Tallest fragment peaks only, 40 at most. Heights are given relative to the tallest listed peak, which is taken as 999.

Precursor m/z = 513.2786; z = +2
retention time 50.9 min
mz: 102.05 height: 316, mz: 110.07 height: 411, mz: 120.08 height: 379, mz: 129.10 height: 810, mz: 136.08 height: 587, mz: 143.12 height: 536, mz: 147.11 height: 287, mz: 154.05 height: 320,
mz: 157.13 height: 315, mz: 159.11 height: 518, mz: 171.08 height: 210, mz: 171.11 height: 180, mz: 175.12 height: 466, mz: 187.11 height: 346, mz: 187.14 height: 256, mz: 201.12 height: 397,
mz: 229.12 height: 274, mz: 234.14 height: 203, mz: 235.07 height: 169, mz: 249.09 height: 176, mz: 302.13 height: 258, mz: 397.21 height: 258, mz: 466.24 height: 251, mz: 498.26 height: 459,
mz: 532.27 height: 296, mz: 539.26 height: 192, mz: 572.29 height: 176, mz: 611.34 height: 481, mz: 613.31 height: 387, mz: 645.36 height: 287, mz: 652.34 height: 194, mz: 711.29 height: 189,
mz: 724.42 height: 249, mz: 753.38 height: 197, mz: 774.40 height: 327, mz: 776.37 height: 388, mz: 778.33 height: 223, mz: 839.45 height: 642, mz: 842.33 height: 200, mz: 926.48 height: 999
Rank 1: VSDIITYSK (high)
Chemical formula: C46H76N10O16
Share of listed intensity explained: 51%
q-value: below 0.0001
Measured neutral mass: 1024.543 Da
Stretches of unproven order: none
Ion assignments:
129.10 y1-H2O
136.08 Y immonium
147.11 y1
159.11 a2
187.11 b2
201.12 int. DI-CO
229.12 int. DI
234.14 y2
302.13 b3
397.21 y3
498.26 y4
611.34 y5
724.42 y6
774.40 b7-H2O
839.45 y7
926.48 y8

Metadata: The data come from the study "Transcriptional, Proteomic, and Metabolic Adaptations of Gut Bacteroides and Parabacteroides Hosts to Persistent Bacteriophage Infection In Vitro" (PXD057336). The study asks how gut Bacteroides and Parabacteroides hosts adapt to persistent phage infection (crAss-like and other phages), allowing phage and host to coexist. Four phage-host pairs were serially co-cultured with phage, or without phage as controls, for 5 days in FAB medium, with 4 biological replicates each. Cell pellets and culture supernatants were collected at mid-log phase on day 5 for proteomics. The proteins were cleaved with trypsin. Spectra were recorded on Orbitrap Exploris 480 using HCD fragmentation.